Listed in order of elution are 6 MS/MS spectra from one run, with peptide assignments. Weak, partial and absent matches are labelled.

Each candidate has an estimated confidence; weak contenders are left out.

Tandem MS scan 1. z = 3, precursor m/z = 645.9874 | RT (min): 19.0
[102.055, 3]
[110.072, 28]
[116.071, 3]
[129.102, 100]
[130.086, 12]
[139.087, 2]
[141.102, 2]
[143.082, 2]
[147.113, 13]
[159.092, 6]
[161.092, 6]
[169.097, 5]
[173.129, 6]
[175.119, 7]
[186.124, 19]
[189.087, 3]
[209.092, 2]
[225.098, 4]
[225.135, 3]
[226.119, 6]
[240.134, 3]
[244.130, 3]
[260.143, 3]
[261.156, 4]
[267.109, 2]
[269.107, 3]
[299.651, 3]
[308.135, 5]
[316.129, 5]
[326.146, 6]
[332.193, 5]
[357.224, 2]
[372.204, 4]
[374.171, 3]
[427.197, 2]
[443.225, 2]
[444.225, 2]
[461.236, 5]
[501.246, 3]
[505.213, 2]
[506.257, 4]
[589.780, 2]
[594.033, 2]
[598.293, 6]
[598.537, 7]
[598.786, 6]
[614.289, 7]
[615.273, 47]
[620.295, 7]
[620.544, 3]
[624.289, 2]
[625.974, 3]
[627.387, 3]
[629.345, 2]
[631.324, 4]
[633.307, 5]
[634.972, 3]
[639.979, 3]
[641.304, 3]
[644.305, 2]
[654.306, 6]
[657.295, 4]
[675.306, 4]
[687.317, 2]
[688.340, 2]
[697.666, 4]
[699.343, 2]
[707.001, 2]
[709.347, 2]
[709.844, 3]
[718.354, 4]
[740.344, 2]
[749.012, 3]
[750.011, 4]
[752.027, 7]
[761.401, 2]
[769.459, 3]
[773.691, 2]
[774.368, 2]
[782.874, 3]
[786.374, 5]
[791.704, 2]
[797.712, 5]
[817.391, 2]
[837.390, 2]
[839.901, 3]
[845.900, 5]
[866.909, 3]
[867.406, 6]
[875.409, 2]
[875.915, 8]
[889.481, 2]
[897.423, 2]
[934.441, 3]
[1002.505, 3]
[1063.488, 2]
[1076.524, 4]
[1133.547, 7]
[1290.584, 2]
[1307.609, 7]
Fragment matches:
- 175.12: y1
- 506.26: y4
- 934.44: y7
- 1063.49: y8
- 1307.61: y10
- 654.31: y10++
- 718.35: y11++
- 782.87: y12++
- 875.92: y13++
- 186.12: b2
- 372.20: b3
- 501.25: b4
- 629.35: b5
- 1002.51: b8
- 641.30: y5-H2O
- 1290.58: y10-NH3
- 709.35: y11-H2O++
- 709.84: y11-NH3++
- 774.37: y12-NH3++
- 866.91: y13-H2O++
- 867.41: y13-NH3++
- 169.10: b2-NH3
- 639.98: precursor-H2O+++
- 374.17: internal-PFE
- 444.23: internal-KWE
- 102.06: immonium E
- 110.07: immonium H
- 159.09: immonium W
Leading candidate: GKWEKPFEM[Oxidation]KH[Oxidation]TTER
Assignment confidence: 75%
Close rivals: none of these (confidence 25%)
Measured neutral mass: 1934.940 Da

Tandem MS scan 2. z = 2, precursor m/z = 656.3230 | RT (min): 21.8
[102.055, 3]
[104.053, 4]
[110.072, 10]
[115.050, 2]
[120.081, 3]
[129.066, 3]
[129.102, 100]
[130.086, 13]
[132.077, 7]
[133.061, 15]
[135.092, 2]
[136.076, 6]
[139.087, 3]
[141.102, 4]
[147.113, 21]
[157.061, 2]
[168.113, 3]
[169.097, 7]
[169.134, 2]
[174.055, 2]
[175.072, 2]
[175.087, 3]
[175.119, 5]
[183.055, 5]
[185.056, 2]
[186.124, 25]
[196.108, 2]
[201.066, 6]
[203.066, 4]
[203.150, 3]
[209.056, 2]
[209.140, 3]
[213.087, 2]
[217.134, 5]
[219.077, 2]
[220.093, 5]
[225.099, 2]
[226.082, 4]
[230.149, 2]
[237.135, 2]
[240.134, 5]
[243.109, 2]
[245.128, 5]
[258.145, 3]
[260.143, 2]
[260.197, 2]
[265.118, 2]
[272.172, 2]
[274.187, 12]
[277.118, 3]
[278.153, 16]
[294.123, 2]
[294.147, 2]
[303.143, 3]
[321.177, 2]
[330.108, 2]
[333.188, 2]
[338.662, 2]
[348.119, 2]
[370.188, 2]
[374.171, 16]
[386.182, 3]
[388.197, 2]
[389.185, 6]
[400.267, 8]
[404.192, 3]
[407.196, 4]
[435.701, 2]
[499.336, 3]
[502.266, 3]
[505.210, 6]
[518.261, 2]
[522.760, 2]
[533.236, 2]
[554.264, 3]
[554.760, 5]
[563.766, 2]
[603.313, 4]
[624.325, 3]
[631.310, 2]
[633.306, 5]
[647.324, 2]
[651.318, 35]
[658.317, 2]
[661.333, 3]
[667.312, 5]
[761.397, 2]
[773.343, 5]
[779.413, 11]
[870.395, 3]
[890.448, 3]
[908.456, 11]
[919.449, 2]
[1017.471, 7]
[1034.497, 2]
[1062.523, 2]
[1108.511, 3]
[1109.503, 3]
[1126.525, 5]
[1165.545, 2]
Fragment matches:
- 147.11: y1
- 278.15: y2
- 407.20: y3
- 554.26: y4
- 651.32: y5
- 779.41: y6
- 908.46: y7
- 1126.53: y8
- 563.77: y8++
- 186.12: b2
- 404.19: b3
- 533.24: b4
- 661.33: b5
- 1034.50: b8
- 1165.55: b9
- 129.10: y1-H2O
- 130.09: y1-NH3
- 260.14: y2-H2O
- 389.19: y3-H2O
- 633.31: y5-H2O
- 761.40: y6-H2O
- 890.45: y7-H2O
- 1108.51: y8-H2O
- 1109.50: y8-NH3
- 554.76: y8-H2O++
- 168.11: b2-H2O
- 169.10: b2-NH3
- 386.18: b3-H2O
- 1017.47: b8-NH3
- 647.32: precursor-H2O++
- 374.17: internal-PFE
- 502.27: internal-EKPF
- 505.21: internal-PFEM
- 102.06: immonium E
- 104.05: immonium M
- 120.08: immonium F
Leading candidate: GKW[Dioxidation]EKPFEMK
Assignment confidence: 90%
Calculated monoisotopic mass: 1310.6329 Da; Matched intensity: 61%; Cleavages seen: 8 of 9; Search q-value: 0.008; Measured neutral mass: 1310.631 Da; Residues whose order the peaks leave open: G1-K2

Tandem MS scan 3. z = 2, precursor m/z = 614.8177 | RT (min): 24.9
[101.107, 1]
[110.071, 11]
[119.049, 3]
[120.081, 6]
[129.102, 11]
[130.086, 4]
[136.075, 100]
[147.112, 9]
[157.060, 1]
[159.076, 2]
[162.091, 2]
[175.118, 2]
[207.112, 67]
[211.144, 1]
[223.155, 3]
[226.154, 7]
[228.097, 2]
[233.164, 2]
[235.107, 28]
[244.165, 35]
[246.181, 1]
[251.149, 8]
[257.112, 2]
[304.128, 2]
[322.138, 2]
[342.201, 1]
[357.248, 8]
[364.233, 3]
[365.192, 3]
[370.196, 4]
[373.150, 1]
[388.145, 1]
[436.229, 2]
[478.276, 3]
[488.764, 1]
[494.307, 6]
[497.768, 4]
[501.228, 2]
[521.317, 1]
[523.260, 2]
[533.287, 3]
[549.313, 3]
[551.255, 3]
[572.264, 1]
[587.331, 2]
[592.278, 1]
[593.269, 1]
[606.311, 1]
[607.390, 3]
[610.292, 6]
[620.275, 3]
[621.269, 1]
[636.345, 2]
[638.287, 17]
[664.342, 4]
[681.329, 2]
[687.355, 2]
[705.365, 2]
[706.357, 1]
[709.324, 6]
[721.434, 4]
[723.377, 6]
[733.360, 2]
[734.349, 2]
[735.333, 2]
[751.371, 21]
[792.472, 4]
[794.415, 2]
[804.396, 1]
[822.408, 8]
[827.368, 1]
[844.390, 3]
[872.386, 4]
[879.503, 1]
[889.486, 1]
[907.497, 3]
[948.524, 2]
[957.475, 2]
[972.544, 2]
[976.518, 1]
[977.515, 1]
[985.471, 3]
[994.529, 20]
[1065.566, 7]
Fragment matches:
- 147.11: y1
- 244.17: y2
- 357.25: y3
- 494.31: y4
- 607.39: y5
- 721.43: y6
- 792.47: y7
- 907.50: y8
- 994.53: y9
- 497.77: y9++
- 1065.57: y10
- 533.29: y10++
- 235.11: b2
- 322.14: b3
- 735.33: b7
- 872.39: b8
- 985.47: b9
- 129.10: y1-H2O
- 130.09: y1-NH3
- 226.15: y2-H2O
- 889.49: y8-H2O
- 976.52: y9-H2O
- 488.76: y9-H2O++
- 304.13: b3-H2O
- 207.11: a2
- 844.39: a8
- 957.48: a9
- 606.31: precursor-NH3++
- 159.08: internal-AS
- 211.14: internal-LP
- 223.16: internal-LH-CO
- 251.15: internal-LH
- 364.23: internal-LHL
- 365.19: internal-NLH
- 388.15: internal-SS[Formyl]AN
- 436.23: internal-ANLH
- 478.28: internal-NLHL
- 101.11: immonium K
- 110.07: immonium H
- 136.08: immonium Y
- 977.52: y9-H2O 13C
Leading candidate: YASS[Formyl]ANLHLPK
Assignment confidence: 90%
Calculated monoisotopic mass: 1227.6248 Da; Matched intensity: 74%; Cleavages seen: 10 of 10; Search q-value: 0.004; Measured neutral mass: 1227.621 Da; Residues whose order the peaks leave open: none

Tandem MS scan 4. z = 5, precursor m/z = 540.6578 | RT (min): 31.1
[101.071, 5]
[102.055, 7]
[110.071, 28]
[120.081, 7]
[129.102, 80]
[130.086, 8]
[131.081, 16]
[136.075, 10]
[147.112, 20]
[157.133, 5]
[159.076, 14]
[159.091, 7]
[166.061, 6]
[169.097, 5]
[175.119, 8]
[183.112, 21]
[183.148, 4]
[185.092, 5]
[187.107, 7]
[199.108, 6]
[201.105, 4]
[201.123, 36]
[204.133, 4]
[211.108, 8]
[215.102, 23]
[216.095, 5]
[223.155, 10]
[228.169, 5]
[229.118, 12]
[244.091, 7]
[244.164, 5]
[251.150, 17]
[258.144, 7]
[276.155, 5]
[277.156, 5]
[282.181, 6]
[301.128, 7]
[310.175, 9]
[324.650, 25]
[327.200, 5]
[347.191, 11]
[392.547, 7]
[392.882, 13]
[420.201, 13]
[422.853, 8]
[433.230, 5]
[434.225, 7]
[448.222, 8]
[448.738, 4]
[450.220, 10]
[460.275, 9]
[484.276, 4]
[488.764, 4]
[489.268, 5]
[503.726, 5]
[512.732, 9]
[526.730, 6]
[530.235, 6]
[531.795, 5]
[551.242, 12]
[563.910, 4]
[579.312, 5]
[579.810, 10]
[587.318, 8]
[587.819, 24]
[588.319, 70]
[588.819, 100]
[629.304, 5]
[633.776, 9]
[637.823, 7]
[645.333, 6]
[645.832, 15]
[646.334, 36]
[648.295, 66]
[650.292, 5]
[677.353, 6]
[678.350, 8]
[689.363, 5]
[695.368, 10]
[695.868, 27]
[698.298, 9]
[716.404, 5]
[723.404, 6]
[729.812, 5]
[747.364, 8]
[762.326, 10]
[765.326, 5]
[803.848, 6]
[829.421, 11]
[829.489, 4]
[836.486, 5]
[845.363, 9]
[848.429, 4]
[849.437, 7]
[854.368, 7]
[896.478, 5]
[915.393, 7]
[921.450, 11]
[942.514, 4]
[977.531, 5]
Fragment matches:
- 175.12: y1
- 420.20: y3
- 551.24: y4
- 648.30: y5
- 324.65: y5++
- 747.36: y6
- 588.82: y10++
- 392.88: y10+++
- 166.06: b1
- 915.39: b7
- 526.73: b8++
- 633.78: b10++
- 422.85: b10+++
- 698.30: b11++
- 762.33: b12++
- 579.81: y10-H2O++
- 803.85: b13-H2O++
- 854.37: b14-H2O++
- 101.07: immonium Q
- 102.06: immonium E
- 110.07: immonium H
- 120.08: immonium F
Leading candidate: [Formyl]-HTTERDFHVDEQTTVKVPMMNR
Assignment confidence: 80%
Close rivals: none of these (confidence 20%)
Measured neutral mass: 2698.253 Da

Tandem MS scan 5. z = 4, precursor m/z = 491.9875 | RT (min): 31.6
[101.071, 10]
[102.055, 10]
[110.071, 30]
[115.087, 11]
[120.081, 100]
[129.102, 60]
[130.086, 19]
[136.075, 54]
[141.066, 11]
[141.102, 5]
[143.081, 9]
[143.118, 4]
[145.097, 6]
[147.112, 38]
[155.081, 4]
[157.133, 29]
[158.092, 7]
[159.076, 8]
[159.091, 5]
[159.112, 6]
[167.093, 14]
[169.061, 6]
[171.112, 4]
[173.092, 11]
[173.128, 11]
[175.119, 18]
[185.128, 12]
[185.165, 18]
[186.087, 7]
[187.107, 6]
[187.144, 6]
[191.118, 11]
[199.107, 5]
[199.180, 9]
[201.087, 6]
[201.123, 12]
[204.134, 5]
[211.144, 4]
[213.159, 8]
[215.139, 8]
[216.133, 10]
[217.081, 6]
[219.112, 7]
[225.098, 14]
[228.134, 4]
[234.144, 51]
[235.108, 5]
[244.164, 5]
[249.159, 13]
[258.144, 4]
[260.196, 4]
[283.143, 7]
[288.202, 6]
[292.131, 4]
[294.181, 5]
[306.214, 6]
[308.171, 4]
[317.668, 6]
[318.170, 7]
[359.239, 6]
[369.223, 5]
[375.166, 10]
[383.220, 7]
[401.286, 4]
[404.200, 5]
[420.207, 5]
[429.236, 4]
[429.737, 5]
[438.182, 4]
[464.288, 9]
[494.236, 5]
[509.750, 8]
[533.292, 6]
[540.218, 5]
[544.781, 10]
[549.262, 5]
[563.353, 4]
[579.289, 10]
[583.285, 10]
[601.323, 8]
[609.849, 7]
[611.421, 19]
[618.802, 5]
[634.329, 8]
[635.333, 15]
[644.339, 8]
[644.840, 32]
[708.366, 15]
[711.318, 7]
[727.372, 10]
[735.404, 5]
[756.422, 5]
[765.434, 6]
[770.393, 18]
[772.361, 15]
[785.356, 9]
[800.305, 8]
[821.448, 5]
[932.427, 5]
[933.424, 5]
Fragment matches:
- 147.11: y1
- 234.14: y2
- 420.21: y4
- 533.29: y5
- 727.37: y6
- 509.75: y8++
- 583.29: y9++
- 618.80: y10++
- 186.09: b2
- 129.10: y1-H2O
- 130.09: y1-NH3
- 216.13: y2-H2O
- 258.14: y5-H2O++
- 169.06: b2-NH3
- 540.22: b5-NH3
- 711.32: b7-H2O
- 158.09: a2
- 494.24: internal-H[Carbamidomethyl]LAD
- 101.07: immonium Q
- 110.07: immonium H
- 120.08: immonium F
- 136.08: immonium Y
Leading candidate: ANSHFATAFYQH[Carbamidomethyl]LADSK
Assignment confidence: 90%
Calculated monoisotopic mass: 1963.9177 Da; Matched intensity: 41%; Cleavages seen: 9 of 16; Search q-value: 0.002; Measured neutral mass: 1963.921 Da; Residues whose order the peaks leave open: A1-N2, S3-T7, Y10-Q11, A14-D15

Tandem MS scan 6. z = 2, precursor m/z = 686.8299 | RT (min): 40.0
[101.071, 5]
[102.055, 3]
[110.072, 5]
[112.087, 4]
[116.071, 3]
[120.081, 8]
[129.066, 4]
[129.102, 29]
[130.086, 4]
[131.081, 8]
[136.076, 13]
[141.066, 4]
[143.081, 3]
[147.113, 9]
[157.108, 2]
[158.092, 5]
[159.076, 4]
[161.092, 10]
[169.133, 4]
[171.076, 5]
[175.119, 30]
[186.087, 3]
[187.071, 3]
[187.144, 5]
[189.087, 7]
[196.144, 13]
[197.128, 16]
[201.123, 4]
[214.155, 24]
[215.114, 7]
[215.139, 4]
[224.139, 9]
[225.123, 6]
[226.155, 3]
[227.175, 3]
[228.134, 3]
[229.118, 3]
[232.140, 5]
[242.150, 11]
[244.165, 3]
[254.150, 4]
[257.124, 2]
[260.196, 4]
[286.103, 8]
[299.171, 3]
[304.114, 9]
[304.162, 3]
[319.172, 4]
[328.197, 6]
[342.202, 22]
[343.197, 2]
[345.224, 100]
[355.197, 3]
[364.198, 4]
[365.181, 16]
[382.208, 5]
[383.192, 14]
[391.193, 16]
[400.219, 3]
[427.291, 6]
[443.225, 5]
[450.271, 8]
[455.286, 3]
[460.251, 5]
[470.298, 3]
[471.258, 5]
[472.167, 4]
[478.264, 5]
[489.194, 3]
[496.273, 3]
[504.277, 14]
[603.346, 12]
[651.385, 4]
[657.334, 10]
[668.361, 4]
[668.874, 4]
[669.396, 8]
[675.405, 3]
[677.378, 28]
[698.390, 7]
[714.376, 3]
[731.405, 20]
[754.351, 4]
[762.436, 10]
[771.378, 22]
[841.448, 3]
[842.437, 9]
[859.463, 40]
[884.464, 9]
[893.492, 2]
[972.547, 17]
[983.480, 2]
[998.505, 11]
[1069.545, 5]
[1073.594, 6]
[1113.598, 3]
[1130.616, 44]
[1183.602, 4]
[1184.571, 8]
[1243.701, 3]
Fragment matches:
- 147.11: y1
- 260.20: y2
- 471.26: y4
- 657.33: y5
- 771.38: y6
- 884.46: y7
- 998.51: y8
- 1069.55: y9
- 1184.57: y10
- 189.09: b2
- 304.11: b3
- 489.19: b5
- 129.10: y1-H2O
- 130.09: y1-NH3
- 754.35: y6-NH3
- 171.08: b2-H2O
- 286.10: b3-H2O
- 472.17: b5-NH3
- 161.09: a2
Leading candidate: TSDANINWN[Ammonia-loss]NLK
Assignment confidence: 35%
Close rivals: TSDANINWNN[Ammonia-loss]LK (confidence 35%); none of these (confidence 30%)
Measured neutral mass: 1371.645 Da

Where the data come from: Species listed for the study: Homo sapiens and Mycobacterium tuberculosis H37Rv. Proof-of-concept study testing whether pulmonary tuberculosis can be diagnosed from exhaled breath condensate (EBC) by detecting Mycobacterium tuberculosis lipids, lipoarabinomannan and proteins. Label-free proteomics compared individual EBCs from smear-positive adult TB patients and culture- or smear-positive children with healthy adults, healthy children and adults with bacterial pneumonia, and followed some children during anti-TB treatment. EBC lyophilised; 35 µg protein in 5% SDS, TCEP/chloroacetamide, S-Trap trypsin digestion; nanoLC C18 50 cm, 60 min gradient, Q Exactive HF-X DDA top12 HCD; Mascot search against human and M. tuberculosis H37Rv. Recorded for this sample: material: exhaled breath condensate; extract: total protein, trypsin digest. The proteins had been digested by trypsin. The instrument in this experiment was Q Exactive HF-X.